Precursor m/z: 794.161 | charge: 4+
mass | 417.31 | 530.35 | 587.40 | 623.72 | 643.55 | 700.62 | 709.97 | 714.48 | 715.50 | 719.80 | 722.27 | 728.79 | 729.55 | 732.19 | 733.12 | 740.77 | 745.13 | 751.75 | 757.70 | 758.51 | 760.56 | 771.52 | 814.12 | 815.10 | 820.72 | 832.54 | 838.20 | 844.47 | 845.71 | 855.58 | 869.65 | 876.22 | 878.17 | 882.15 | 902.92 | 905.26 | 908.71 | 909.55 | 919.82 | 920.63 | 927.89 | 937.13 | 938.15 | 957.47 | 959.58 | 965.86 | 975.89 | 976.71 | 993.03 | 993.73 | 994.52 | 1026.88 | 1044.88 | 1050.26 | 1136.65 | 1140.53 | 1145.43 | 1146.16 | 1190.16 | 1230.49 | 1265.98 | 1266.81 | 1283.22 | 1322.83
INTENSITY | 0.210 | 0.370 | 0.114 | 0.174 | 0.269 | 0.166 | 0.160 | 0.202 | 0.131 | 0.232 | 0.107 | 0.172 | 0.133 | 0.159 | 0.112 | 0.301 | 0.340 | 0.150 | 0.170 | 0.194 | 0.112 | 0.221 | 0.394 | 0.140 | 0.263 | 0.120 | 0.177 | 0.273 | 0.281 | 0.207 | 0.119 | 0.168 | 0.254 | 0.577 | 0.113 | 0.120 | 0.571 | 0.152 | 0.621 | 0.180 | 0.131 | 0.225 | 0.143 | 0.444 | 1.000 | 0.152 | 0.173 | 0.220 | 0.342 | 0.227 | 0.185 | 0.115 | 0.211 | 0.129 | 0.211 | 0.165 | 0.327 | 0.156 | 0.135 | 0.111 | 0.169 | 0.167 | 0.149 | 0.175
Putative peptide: LADN(+0.98)C(+57.02)TGLQGFLAFHAVGGGTGSGLGALLLER
Chance of being right: 60%
Lower-ranked matches: LADNC(+57.02)TGLQ(+0.98)GFLAFHAVGGGTGSGLGALLLER 30%
The peaks do not settle the modification site.
From protein: Tubulin alpha chain (Q9AQX2)
Protein positions: 125-156
Measured neutral mass: 3172.615 Da
Ion assignments, assuming the first:
- 417.31: y3
- 530.35: y4
- 643.55: y5
- 714.48: y6
- 771.52: y7
- 908.71: b17 2+
- 965.86: b19 2+
- 1145.43: b24 2+
- 1230.49: b26 2+
- 1322.83: b28 2+

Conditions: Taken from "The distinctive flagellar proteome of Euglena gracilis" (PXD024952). The sample under study is from Euglena gracilis. Proteomic study of the flagella and pellicle of the photosynthetic protist Euglena gracilis. Isolated flagellar and pellicle fractions were each compared with whole cell lysate, three replicates each, to find proteins enriched in each fraction. Recorded for this sample: strain: Z1; medium: Hutner's medium; material: flagellar fraction. Enzymatic digestion was performed using trypsin. Recorded with CID fragmentation (instrument: LTQ Orbitrap Velos). Expect fragment mass errors of up to 0.5 m/z.